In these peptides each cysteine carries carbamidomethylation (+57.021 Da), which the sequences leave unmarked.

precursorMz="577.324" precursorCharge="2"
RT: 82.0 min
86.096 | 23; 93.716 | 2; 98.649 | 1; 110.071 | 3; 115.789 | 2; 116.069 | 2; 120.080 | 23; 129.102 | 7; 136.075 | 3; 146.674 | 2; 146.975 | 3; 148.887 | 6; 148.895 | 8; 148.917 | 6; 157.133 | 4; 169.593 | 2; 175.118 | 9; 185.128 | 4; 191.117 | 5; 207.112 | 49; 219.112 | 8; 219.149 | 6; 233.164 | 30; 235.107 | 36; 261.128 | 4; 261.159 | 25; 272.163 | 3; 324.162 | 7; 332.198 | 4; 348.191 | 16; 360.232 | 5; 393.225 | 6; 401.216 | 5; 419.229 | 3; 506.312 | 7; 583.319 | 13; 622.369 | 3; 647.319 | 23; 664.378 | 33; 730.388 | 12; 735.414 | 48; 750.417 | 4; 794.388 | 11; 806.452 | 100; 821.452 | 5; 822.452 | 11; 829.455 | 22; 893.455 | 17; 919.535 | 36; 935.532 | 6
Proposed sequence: SFIAASALFAR
ID confidence: secure, 99%
PTMs: none
Calculated mass: 1152.6291 Da
Protein: Nucleoporin FG repeat region protein (TGME49_313430, S8EXW7)
Protein's organism: Toxoplasma gondii
Measured neutral mass: 1152.633 Da
Order not shown by the fragments: S1-F2, S6-A7, F9-A10
Marked peaks: 175.118 y1 | 393.225 y3 | 506.312 y4 | 664.378 y6 | 735.414 y7 | 806.452 y8 | 919.535 y9 | 235.107 b2 | 348.191 b3 | 419.229 b4 | 401.216 b4-18 | 207.112 a2 | 157.133 internal-IA-28 | 185.128 internal-IA | 191.117 internal-FA-28 | 219.112 internal-FA | 233.164 internal-FI-28 | 261.159 internal-FI | 332.198 internal-FIA | 86.096 imm. L/I | 120.080 imm. F

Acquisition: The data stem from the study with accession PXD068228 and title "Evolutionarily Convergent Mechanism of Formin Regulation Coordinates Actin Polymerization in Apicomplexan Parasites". The specimen is from Toxoplasma gondii ME49. Conditions of this sample: strain: ME49; extract: in-gel tryptic digest. Digestion enzyme: trypsin. The experiment used Orbitrap Eclipse as its mass spectrometer.